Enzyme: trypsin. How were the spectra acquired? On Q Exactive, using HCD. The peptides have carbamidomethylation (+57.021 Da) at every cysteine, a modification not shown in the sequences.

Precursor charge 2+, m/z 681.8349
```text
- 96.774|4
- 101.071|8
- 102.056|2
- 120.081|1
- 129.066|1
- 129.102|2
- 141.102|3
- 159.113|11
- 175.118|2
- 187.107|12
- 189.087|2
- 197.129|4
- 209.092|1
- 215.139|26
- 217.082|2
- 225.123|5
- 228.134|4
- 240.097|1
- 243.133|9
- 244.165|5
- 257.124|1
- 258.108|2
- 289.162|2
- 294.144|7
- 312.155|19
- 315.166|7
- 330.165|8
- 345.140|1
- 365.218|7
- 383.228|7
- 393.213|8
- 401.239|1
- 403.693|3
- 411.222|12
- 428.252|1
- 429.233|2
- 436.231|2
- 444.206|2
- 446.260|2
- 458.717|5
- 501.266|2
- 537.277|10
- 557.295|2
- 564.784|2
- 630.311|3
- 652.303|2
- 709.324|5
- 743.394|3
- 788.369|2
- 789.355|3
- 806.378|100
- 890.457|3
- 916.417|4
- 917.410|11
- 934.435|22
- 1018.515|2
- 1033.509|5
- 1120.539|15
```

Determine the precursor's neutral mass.
1361.655 Da. Working: subtract the proton mass 1.00728 from the m/z, then multiply by 2.

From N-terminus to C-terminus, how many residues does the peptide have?
12 residues in total.

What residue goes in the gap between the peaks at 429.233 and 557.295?
gap=128.062; residue=glutamine (Q); residue mass=128.059

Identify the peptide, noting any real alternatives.
EISVQPGDTFNR
ID confidence: secure, 99%
Also possible: none

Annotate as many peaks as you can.
101.071 Q immonium | 102.056 a1 | 120.081 F immonium | 159.113 int. SV-CO | 175.118 y1 | 187.107 int. SV | 189.087 int. DT-CO | 215.139 a2 | 217.082 int. DT | 225.123 b2-H2O | 228.134 int. VQ | 243.133 b2 | 289.162 y2 | 312.155 b3-H2O | 315.166 int. SVQ | 330.165 b3 | 401.239 a4 | 403.693 y7^2+ | 411.222 b4-H2O | 428.252 int. ISVQ | 429.233 b4 | 436.231 y3 | 458.717 y8-H2O^2+ | 537.277 y4 | 557.295 b5 | 652.303 y5 | 709.324 y6 | 788.369 y7-H2O | 789.355 y7-NH3 | 806.378 y7 | 916.417 y8-H2O | 917.410 y8-NH3 | 934.435 y8 | 1033.509 y9 | 1120.539 y10

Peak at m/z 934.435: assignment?
It is y8 at m/z 934.435: the last 8 residues (QPGDTFNR), charge 1+.

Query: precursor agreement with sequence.
Error in ppm: -1.7 (calculated m/z 681.8360).